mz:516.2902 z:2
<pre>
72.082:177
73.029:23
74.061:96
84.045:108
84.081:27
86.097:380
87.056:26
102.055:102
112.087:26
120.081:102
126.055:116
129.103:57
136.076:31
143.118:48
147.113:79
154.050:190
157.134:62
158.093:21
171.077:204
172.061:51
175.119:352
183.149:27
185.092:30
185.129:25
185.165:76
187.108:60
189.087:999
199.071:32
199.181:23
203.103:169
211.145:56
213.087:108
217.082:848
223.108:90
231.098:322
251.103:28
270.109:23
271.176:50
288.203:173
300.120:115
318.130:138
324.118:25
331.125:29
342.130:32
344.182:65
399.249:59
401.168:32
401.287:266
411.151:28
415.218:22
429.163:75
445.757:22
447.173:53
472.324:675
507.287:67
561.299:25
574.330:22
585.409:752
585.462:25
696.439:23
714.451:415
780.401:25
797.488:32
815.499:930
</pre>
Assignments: 175.119 is y1, 288.203 is y2, 401.287 is y3, 472.324 is y4, 585.409 is y5, 714.451 is y6, 815.499 is y7, 217.082 is b2, 318.130 is b3, 447.173 is b4, 158.093 is y1-NH3, 271.176 is y2-NH3, 696.439 is y6-H2O, 797.488 is y7-H2O, 399.249 is y7-H2O²⁺, 199.071 is b2-H2O, 300.120 is b3-H2O, 429.163 is b4-H2O, 189.087 is a2, 507.287 is p-H2O²⁺, 157.134 is LA-CO internal, 185.129 is LA internal, 203.103 is ET-CO internal, 213.087 is ET-H2O internal, 231.098 is ET internal, 344.182 is TEL internal, 415.218 is TELA internal, 74.061 is imm(T), 84.045 is imm(E-H2O), 86.097 is imm(L/I), 102.055 is imm(E), 112.087 is imm(R-NH3)
Ranked matches:
  SETELALLR (99%)
Modifications: none; Calculated mass: 1030.5659 Da; Mass error: -0.0 ppm; Matched intensity: 81%; Protein: Xaa-Pro aminopeptidase (pepP, P74468); Location: 177-185; Taxon: Synechocystis sp.; Precursor neutral mass: 1030.566 Da

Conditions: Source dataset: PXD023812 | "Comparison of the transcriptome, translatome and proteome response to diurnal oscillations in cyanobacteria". Organism: Synechocystis sp. PCC 6803 substr. GT-I. Sample conditions: strain: PCC 6803 substrain GT-I; material: cells; medium: BG-11; setting: turbidostat photobioreactor, artificial day-night light regime, 7% CO2. Protein digestion was performed with trypsin. For these measurements the instrument was Q Exactive HF and fragmentation was done by HCD.